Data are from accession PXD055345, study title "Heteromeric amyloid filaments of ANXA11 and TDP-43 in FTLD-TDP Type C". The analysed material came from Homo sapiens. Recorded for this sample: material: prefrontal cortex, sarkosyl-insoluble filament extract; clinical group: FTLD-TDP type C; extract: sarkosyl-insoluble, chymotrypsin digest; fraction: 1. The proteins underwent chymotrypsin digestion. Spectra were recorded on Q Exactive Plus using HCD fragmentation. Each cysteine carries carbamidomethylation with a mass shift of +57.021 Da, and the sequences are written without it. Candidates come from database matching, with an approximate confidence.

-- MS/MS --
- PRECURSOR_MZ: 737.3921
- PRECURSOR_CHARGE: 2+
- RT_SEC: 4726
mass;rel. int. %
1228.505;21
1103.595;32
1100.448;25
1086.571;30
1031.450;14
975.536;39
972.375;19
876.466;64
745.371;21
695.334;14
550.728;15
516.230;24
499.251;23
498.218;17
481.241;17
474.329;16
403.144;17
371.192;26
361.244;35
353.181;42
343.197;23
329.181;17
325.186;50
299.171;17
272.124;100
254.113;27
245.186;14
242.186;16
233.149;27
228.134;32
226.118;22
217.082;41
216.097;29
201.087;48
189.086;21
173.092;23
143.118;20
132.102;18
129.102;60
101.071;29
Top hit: EAAVQVGTEDLKTL (99%)
Mods: none | Precursor error: -1.8 ppm | Backbone bonds with an ion: 9 of 13 | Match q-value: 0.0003 | Measured neutral mass: 1472.770 Da | Order not shown by the fragments: E1-A2, G7-D10
What each peak is: 101.071 imm Q, 132.102 y1, 173.092 a2, 201.087 b2, 228.134 int(VQ), 233.149 y2, 242.186 int(LK), 254.113 b3-H2O, 272.124 b3, 299.171 int(AVQ), 343.197 a4, 353.181 b4-H2O, 361.244 y3, 371.192 b4, 403.144 int(GTED), 474.329 y4, 481.241 b5-H2O, 499.251 b5, 876.466 y8, 975.536 y9, 1086.571 y10-NH3, 1103.595 y10